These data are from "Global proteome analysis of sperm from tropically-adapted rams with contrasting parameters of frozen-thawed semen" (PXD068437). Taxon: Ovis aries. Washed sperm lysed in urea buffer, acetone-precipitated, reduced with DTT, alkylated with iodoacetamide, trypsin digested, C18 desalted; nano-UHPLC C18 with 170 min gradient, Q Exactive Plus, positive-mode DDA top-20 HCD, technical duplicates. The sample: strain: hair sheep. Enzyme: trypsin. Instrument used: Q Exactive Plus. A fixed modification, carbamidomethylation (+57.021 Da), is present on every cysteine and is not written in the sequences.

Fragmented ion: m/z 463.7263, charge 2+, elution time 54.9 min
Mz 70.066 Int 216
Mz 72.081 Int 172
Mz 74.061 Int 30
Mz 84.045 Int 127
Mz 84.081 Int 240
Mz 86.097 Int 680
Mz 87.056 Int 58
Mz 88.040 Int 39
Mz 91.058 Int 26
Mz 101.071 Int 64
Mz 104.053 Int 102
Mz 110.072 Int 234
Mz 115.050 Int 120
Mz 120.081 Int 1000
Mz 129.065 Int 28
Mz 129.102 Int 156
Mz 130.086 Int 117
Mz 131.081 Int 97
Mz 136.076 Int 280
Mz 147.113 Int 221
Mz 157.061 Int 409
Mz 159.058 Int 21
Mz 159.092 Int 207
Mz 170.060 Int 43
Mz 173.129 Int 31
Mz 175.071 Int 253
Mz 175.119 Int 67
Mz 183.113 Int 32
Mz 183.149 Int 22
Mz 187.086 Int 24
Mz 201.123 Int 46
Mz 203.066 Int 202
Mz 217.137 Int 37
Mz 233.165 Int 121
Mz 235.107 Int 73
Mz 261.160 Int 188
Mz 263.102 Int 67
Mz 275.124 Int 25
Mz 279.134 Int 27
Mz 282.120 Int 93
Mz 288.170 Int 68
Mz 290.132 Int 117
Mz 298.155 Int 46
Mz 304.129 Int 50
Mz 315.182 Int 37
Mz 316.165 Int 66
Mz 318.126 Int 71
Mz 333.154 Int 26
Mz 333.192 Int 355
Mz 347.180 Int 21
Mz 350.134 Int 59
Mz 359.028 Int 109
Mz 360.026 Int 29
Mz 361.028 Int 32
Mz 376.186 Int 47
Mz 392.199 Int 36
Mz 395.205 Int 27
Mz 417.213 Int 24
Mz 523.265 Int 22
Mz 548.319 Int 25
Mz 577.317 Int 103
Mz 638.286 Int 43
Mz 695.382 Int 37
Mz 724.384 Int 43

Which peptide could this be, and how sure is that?
SDFLMWK
Probability: 98%

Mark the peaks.
84.08 -> imm. K-NH3, 86.10 -> imm. L/I, 88.04 -> imm. D, 104.05 -> imm. M, 120.08 -> imm. F, 129.10 -> y1-H2O, 130.09 -> y1-NH3, 147.11 -> y1, 159.09 -> imm. W, 175.07 -> a2, 203.07 -> b2, 233.17 -> int(FL-CO), 235.11 -> int(DF-CO), 261.16 -> int(FL), 263.10 -> int(DF), 290.13 -> int(MW-CO), 315.18 -> y2-H2O, 316.17 -> y2-NH3, 318.13 -> int(MW), 333.19 -> y2, 350.13 -> b3, 376.19 -> int(DFL), 392.20 -> int(FLM), 577.32 -> y4, 724.38 -> y5